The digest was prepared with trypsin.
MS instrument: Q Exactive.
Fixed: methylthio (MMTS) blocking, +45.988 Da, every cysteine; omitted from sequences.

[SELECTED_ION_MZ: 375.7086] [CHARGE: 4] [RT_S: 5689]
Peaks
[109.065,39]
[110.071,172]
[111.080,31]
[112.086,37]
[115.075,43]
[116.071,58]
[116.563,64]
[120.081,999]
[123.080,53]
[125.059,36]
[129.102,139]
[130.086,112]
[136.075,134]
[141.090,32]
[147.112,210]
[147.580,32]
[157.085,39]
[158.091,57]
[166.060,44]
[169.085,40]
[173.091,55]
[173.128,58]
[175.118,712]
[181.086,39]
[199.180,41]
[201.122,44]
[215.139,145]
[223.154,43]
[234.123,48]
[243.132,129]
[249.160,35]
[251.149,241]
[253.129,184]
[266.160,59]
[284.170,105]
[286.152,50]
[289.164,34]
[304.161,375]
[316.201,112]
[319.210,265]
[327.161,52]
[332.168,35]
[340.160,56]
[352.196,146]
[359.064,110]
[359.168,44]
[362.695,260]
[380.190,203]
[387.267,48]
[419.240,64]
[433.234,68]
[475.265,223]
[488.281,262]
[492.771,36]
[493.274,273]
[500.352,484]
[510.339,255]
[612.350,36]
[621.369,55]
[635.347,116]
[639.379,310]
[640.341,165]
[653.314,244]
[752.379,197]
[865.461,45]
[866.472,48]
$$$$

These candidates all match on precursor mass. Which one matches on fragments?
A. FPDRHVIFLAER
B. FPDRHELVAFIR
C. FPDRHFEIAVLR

Choose A, FPDRHVIFLAER. b and y ions matched to peaks: 11 for A, 4 for B and 5 for C.

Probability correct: 99%
Annotation: 110.07 -> immonium H; 112.09 -> immonium R-NH3; 120.08 -> immonium F; 158.09 -> y1-NH3+; 175.12 -> y1+; 286.15 -> y2-H2O+; 289.16 -> b7+++; 304.16 -> y2+; 327.16 -> b5++; 419.24 -> y10+++; 433.23 -> b7++; 488.28 -> y4+; 635.35 -> y5+; 653.31 -> b5+; 752.38 -> b6+; 865.46 -> b7+; 866.47 -> b7+ isotope